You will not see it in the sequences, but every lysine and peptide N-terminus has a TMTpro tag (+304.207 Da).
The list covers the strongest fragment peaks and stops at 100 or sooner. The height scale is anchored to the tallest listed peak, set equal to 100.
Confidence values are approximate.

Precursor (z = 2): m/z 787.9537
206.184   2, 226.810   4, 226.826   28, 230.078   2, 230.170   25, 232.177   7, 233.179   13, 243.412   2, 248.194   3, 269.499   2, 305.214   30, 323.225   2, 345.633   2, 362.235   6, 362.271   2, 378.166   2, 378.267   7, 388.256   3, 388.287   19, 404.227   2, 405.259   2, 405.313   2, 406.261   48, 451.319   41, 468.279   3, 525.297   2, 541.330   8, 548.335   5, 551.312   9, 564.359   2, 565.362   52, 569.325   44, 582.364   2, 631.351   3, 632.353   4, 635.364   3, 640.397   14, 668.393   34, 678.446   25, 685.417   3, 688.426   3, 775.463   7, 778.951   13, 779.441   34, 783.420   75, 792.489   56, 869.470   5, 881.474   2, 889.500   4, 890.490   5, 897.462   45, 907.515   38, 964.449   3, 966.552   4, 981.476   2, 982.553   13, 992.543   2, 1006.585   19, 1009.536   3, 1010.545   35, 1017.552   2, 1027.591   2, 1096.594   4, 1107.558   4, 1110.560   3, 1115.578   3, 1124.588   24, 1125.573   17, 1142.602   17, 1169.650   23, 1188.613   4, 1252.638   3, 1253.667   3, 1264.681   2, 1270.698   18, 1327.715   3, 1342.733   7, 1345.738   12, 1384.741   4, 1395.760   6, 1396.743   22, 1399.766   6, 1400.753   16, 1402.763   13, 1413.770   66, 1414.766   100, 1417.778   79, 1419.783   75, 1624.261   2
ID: TYVDNLNK
Match confidence: 0.99
Alternative assignments: none
Calculated mass: 1573.8961 Da | Mass error: -2.1 ppm | Bond coverage: 7 of 7
Identified fragments: {"451.319": "y(1) +K", "565.362": "y(2) +N", "678.446": "y(3) +L", "792.489": "y(4) +N", "907.515": "y(5) +D", "1006.585": "y(6) +V", "1169.650": "y(7) +Y", "406.261": "b(1) +T", "569.325": "b(2) +Y", "668.393": "b(3) +V", "783.420": "b(4) +D", "897.462": "b(5) +N", "1010.545": "b(6) +L", "1124.588": "b(7) +N", "548.335": "y(2)-NH3", "775.463": "y(4)-NH3", "889.500": "y(5)-H2O", "890.490": "y(5)-NH3", "551.312": "b(2)-H2O", "992.543": "b(6)-H2O", "1107.558": "b(7)-NH3", "378.267": "a(1)", "541.330": "a(2)", "640.397": "a(3)", "869.470": "a(5)", "982.553": "a(6)", "1096.594": "a(7)", "778.951": "prec-H2O²⁺", "779.441": "prec-NH3²⁺", "230.078": "int DN", "378.166": "int YVD", "305.214": "whole tag"}

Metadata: The biological material was derived from Bdellovibrio bacteriovorus HD100. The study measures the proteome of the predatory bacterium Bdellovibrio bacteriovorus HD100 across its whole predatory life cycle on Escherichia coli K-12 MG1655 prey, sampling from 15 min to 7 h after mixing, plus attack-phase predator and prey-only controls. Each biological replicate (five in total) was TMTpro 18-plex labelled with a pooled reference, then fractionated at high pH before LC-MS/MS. Conditions of this sample: strain: HD100 and K-12 MG1655; material: cell pellet; genotype: wild type; medium: Ca/HEPES buffer. enzyme=trypsin. Instrument | Orbitrap Fusion Lumos.